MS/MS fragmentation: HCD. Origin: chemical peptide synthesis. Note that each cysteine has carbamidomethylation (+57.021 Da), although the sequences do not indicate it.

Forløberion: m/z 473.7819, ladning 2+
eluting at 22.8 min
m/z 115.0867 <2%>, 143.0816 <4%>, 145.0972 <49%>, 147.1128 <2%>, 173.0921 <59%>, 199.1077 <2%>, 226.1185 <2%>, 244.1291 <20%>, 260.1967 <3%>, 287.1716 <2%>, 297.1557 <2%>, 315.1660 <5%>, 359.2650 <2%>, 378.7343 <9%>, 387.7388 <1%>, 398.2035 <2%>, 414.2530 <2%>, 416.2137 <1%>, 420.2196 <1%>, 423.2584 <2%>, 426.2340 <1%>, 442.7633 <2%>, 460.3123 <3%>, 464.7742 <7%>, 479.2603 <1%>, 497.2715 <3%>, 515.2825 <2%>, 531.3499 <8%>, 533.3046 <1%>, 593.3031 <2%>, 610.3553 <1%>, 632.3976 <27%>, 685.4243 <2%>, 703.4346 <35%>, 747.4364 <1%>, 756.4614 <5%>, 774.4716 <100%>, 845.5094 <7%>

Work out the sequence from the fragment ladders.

Precursor at m/z 473.7819 and 2+, hence neutral mass 945.549 Da.

y fragments, read from the C-terminus, starting with one water and one proton (19.018):
y1 147.1128: +128.0950 = K
y2 260.1967: +113.0839 = L/I
y3 359.2650: +99.0683 = V
y4 460.3123: +101.0473 = T
y5 531.3499: +71.0376 = A
y6 632.3976: +101.0477 = T
y7 703.4346: +71.0370 = A
y8 774.4716: +71.0370 = A
y9 845.5094: +71.0378 = A
From the last y ion up to MH+: 101.05 = T

From a start of one proton (1.007), the b ions read from the N-terminal end:
b2 173.0921: +172.0848 = possibly A + T
b3 244.1291: +71.0370 = A
b4 315.1660: +71.0369 = A
b5 416.2137: +101.0477 = T

The peptide TAAATATVLK is the match, with a theoretical mass of 945.549 Da. Caveat: nothing in these steps tells L from I.

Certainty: 99%
Peak labels: 774.4716 (y8), 173.0921 (b2), 145.0972 (a2), 703.4346 (y7), 632.3976 (y6), 244.1291 (b3), 378.7343 (y8-H2O(2+)), 531.3499 (y5), 464.7742 (precursor-H2O(2+)), 845.5094 (y9), 315.1660 (b4), 756.4614 (y8-H2O), 143.0816 (internal AA), 460.3123 (y4), 260.1967 (y2), 147.1128 (y1), 398.2035 (b5-H2O), 226.1185 (b3-H2O), 297.1557 (b4-H2O), 423.2584 (y9(2+)), 359.2650 (y3), 287.1716 (a4), 115.0867 (internal AA-CO), 414.2530 (y9-H2O(2+)), 685.4243 (y7-H2O), 416.2137 (b5), 387.7388 (y8(2+))